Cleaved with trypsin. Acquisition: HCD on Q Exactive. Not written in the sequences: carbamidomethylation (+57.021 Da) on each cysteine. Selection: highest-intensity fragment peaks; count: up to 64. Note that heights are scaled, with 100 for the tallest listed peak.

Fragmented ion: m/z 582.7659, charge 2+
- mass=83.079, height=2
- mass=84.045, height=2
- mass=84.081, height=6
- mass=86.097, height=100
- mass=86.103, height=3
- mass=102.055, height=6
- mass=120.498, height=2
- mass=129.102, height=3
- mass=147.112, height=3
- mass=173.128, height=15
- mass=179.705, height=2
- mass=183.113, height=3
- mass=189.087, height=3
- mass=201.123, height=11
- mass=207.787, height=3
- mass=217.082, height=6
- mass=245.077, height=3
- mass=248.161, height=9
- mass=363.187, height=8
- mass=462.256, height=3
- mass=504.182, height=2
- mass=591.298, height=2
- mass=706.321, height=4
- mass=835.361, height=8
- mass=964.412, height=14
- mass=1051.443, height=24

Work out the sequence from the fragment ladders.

Precursor at m/z 582.7659 and 2+, hence neutral mass 1163.517 Da.

We read the y series from the C-terminus, starting from water plus a proton (19.018):
y1 147.112: +128.094 = K
y2 248.161: +101.049 = T
y3 363.187: +115.026 = D
y4 462.256: +99.069 = V
y5 591.298: +129.042 = E
y6 706.321: +115.023 = D
y7 835.361: +129.040 = E
y8 964.412: +129.051 = E
y9 1051.443: +87.031 = S
From the last y ion to the intact peptide (MH+): 113.08 = L/I

The spectrum matches ISEEDEVDTK, whose calculated mass is 1163.519 Da. The ladders do not distinguish L from I.

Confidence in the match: 99%
What each peak is:
imm E-H2O: 84.045
imm K-NH3: 84.081
imm L/I: 86.097
imm E: 102.055
y1-H2O+: 129.102
y1+: 147.112
a2+: 173.128
b2-H2O+: 183.113
internal SE-CO: 189.087
b2+: 201.123
internal SE: 217.082
internal ED: 245.077
y2+: 248.161
y3+: 363.187
y4+: 462.256
y5+: 591.298
y6+: 706.321
y7+: 835.361
y8+: 964.412
y9+: 1051.443